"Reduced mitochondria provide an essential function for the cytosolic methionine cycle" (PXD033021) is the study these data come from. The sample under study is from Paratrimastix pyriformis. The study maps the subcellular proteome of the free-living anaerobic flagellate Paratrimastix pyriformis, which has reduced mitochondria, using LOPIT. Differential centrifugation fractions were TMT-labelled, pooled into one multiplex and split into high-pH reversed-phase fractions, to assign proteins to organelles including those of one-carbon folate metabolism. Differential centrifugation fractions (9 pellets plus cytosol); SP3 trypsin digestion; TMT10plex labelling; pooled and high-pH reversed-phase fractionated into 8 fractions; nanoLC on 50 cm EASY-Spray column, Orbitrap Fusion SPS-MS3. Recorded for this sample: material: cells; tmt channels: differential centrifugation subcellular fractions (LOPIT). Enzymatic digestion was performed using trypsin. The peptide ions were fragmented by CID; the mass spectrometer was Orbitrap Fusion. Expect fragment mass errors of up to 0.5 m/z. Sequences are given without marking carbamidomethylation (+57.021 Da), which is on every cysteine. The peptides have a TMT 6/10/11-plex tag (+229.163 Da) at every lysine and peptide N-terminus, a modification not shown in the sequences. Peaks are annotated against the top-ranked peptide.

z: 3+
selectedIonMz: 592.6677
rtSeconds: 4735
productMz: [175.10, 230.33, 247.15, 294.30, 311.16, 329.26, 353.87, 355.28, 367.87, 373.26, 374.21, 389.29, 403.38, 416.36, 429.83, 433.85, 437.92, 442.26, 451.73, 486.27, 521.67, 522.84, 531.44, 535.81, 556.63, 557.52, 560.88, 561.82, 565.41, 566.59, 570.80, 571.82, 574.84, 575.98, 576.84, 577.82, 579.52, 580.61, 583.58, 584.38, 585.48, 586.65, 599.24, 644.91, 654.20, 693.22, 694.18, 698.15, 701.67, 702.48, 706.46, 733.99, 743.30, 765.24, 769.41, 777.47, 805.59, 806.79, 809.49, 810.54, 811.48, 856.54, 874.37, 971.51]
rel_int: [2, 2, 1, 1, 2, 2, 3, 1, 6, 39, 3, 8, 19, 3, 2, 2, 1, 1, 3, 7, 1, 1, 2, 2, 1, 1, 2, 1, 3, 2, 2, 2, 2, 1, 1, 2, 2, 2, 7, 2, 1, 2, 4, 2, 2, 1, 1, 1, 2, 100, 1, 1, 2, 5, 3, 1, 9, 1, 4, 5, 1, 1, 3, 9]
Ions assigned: 373.26 = y3 +PTR | 353.87 = y6^2 +SMD | 389.29 = y7^2 +A | 874.37 = y8 +P | 971.51 = y9 +P | 486.27 = y9^2 | 367.87 = b2^2 +KF | 805.59 = b3 +A | 403.38 = b3^2 | 451.73 = b4^2 +P | 535.81 = b6^2 +PA | 579.52 = b7^2 +S | 702.48 = b9^2 +MD | 374.21 = y3 isotope
Proposed sequence: KFAPPASMDPTR, probability 0.99
Molecular formula: C74[13C]8H132N18[15N]2O21S
Mass error: +0.4 ppm
Bonds covered: 7 of 11
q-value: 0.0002
Observed mass: 1774.981 Da